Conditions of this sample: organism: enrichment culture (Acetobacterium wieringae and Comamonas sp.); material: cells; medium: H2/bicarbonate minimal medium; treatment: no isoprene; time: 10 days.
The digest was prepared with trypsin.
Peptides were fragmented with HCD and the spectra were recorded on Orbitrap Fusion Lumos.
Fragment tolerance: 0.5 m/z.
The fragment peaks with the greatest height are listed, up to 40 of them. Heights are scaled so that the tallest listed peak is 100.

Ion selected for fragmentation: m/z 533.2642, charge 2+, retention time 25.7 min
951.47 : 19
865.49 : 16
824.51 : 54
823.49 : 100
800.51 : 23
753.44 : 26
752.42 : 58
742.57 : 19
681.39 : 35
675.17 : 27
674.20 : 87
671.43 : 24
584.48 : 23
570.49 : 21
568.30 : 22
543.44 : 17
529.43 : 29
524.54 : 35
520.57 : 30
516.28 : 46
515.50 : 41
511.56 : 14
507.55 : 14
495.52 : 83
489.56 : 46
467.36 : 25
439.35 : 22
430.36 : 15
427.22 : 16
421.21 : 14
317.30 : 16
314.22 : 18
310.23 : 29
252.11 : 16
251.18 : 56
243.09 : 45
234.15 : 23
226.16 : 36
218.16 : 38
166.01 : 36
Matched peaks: 310.23 (y2 +YK) | 439.35 (y3 +E) | 568.30 (y4 +E) | 681.39 (y5 +L) | 752.42 (y6 +A) | 823.49 (y7 +A) | 951.47 (y8 +Q) | 243.09 (b2 +NQ) | 314.22 (b3 +A) | 421.21 (y3-H2O) | 467.36 (y8-H2O^2) | 226.16 (b2-NH3) | 524.54 (precursor-H2O^2) | 753.44 (y6 13C) | 824.51 (y7 13C)
What it could be:
#1 NQAALEEYK: near certain
Theoretical neutral mass: 1064.5138 Da
Mass error: +0.0 ppm
Share of listed intensity explained: 41%
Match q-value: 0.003
Neutral mass: 1064.514 Da
Cleavage: one end was not made by the enzyme
Stretches of unproven order: Y8-K9